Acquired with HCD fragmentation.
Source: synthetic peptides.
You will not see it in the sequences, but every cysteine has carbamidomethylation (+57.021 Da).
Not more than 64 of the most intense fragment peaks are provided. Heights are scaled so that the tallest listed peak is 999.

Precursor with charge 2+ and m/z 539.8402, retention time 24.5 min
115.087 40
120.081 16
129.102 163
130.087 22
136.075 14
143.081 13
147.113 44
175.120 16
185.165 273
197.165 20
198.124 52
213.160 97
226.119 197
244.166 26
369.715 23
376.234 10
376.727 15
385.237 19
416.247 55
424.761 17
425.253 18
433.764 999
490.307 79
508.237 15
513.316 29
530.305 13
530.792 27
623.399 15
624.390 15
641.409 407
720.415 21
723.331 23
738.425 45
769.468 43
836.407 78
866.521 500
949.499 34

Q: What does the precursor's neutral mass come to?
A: 1077.666 Da, found by subtracting 1.00728 from the m/z and multiplying the difference by 2.

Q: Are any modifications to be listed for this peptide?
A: No modification to report.

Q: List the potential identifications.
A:
1. VLPQPRLGAK (prob. 99%)

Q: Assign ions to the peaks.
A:
129.102	y1-H2O
130.087	y1-NH3
147.113	y1
185.165	a2
198.124	int. PQ-CO
213.160	b2
226.119	int. PQ
376.727	y7-NH3^2
385.237	y7^2
425.253	y8-NH3^2
433.764	y8^2
490.307	y9^2
641.409	y6
769.468	y7
866.521	y8

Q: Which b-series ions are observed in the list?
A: b2.

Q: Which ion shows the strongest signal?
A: Ion y8^2 is the peak at m/z 433.764: the last 8 residues (PQPRLGAK), charge 2+.

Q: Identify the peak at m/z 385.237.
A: The identity of the m/z 385.237 peak is y7^2: the last 7 residues (QPRLGAK), charge 2+.